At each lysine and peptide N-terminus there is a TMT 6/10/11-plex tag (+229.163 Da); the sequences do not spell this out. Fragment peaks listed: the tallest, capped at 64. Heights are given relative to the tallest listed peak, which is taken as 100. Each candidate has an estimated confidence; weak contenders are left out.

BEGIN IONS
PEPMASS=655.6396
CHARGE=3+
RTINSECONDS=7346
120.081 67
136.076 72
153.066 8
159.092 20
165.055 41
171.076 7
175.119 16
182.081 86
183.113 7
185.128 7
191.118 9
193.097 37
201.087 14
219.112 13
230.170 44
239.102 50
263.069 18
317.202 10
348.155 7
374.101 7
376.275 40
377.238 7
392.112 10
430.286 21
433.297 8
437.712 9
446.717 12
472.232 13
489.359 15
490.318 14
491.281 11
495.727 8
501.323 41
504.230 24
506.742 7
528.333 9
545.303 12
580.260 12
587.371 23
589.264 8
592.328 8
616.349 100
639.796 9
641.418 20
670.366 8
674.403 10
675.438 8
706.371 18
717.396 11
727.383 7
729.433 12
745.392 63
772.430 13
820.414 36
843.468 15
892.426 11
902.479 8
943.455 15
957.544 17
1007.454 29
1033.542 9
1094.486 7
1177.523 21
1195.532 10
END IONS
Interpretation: SLADEM[Oxidation]DSTFAELAGY
Assignment confidence: very strong
Also possible: none
PTMs: oxidation on M6
Chemical formula: C82[13C]4H130N17[15N]O32S
Monoisotopic mass: 1963.8924 Da
Mass error: +2.3 ppm
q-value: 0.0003
Source protein: Isoform Embryonic of Tropomyosin-2 (Tm2, P09491-2)
Neutral mass: 1963.897 Da
Residues the ladder does not order: F10-A14
Peak annotations: 120.081 [immonium F] | 136.076 [immonium Y] | 182.081 [y1] | 185.128 [int. LA] | 191.118 [int. FA-CO] | 201.087 [int. AE] | 219.112 [int. FA] | 230.170 [tag ion] | 239.102 [y2] | 263.069 [int. M[Oxidation]D] | 317.202 [b1] | 348.155 [int. FAE] | 374.101 [int. DEM[Oxidation]-H2O] | 392.112 [int. DEM[Oxidation]] | 430.286 [b2] | 501.323 [b3] | 616.349 [b4] | 717.396 [a5] | 727.383 [b5-H2O] | 745.392 [b5] | 892.426 [b6] | 943.455 [b7-CH4SO] | 1007.454 [b7] | 1094.486 [b8] | 1177.523 [b9-H2O] | 1195.532 [b9]

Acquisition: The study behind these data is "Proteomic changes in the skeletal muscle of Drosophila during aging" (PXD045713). The biological material was derived from Drosophila melanogaster. Conditions of this sample: run type: fraction series; strain: w1118; material: thorax (skeletal muscle), male; mixed conditions: age 1 week and 8 weeks; fraction: 10. Digested with trypsin. Fragment spectra were generated by HCD and measured on Orbitrap Fusion.